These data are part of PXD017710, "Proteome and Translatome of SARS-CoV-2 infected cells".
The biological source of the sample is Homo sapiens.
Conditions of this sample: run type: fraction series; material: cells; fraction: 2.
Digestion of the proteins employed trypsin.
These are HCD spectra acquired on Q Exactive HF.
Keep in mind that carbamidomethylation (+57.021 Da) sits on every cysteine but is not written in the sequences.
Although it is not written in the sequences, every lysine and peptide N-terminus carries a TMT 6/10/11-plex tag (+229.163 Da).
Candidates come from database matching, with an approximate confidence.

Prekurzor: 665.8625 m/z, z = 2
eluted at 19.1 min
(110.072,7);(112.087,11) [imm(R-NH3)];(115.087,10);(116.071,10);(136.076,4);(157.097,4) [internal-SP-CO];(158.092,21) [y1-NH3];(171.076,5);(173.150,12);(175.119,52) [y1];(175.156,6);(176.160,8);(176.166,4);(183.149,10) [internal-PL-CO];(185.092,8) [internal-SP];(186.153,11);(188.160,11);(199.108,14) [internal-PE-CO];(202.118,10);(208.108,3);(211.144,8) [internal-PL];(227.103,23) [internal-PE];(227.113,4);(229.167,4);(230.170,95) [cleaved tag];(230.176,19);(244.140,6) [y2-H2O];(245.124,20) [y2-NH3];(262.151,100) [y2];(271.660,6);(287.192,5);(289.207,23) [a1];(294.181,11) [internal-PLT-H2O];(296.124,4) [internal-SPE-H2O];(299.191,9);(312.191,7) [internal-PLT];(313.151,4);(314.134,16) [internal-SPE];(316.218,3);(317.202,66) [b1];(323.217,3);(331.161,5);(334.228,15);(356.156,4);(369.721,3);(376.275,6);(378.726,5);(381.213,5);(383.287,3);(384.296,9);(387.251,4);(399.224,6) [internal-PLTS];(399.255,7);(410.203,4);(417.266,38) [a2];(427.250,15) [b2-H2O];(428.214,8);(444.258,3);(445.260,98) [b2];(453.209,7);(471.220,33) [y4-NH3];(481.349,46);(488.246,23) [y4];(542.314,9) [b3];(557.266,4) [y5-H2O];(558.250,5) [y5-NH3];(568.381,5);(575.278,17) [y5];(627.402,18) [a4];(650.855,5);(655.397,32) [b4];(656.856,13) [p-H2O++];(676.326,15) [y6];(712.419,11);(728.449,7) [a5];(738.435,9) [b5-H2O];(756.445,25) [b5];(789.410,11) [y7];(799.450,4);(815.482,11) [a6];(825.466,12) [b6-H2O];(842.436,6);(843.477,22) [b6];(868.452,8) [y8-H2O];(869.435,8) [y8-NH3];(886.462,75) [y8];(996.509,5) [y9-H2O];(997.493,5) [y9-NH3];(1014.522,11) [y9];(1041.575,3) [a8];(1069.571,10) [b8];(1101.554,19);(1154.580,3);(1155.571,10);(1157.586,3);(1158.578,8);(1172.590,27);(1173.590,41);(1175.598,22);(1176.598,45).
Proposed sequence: SQPLTSPESR - secure
Precursor error: +1.0 ppm
Explained intensity: 68%
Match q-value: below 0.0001
Organism: Homo sapiens
Residues whose order the peaks leave open: P7-E8